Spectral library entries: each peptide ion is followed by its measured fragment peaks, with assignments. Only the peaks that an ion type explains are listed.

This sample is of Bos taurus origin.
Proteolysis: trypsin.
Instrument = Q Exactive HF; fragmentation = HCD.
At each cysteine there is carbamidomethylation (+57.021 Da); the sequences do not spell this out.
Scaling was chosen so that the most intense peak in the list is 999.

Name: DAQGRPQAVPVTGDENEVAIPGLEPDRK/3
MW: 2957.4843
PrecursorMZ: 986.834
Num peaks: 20
303.215 68 y(2)
456.247 229 y(8)²⁺
470.222 59 int PVTGD
515.294 157 y(4)
528.254 59 b(5)
814.443 51 y(7)
824.397 93 b(8)
882.907 171 b(17)²⁺
895.473 114 a(9)
911.494 999 y(8)
923.467 749 b(9)
959.455 57 b(19)-NH3²⁺
967.959 52 b(19)²⁺
1024.562 155 y(9)
1095.614 234 y(10)
1119.592 159 b(11)
1194.693 91 y(11)
1220.660 98 b(12)
1392.703 75 b(14)
1521.728 55 b(15)
Probability: 99%